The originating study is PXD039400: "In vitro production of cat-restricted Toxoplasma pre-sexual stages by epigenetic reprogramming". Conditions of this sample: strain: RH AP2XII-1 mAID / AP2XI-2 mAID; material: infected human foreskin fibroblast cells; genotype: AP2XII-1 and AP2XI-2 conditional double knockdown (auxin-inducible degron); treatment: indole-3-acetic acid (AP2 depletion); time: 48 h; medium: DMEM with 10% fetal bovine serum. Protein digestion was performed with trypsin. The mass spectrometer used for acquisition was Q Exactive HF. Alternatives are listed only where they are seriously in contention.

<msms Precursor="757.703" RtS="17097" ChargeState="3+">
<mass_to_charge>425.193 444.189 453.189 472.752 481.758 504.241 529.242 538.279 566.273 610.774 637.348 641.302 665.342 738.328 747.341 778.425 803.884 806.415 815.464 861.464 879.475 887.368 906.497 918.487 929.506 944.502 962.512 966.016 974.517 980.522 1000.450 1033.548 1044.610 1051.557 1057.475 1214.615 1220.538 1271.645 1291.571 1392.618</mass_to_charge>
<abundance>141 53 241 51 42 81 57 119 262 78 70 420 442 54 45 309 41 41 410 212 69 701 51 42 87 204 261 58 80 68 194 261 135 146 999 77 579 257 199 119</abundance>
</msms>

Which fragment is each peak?
504.241 y4+ | 641.302 y5+ | 887.368 y7+ | 444.189 y7++ | 1000.450 y8+ | 1057.475 y9+ | 529.242 y9++ | 1220.538 y10+ | 610.774 y10++ | 1291.571 y11+ | 1392.618 y12+ | 747.341 y13++ | 803.884 y14++ | 453.189 b4+ | 566.273 b5+ | 665.342 b6+ | 778.425 b7+ | 879.475 b8+ | 980.522 b9+ | 1051.557 b10+ | 1214.615 b11+ | 1271.645 b12+ | 861.464 b8-H2O+ | 962.512 b9-H2O+ | 481.758 b9-H2O++ | 1033.548 b10-H2O+ | 425.193 a4+ | 538.279 a5+ | 637.348 a6+

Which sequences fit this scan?
#1 [-17.0265]-QFGHLVLTTAYGIMDHEEAR (99%)

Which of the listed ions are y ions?
y4, y5, y7, y8, y9, y10, y11, y12, y13 and y14.

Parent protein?
Ribosomal protein RPS15A (TGVEG_234450, A0A125YJX3, Toxoplasma gondii), residues 199 to 218 (not unique: other genes encoding it, 1).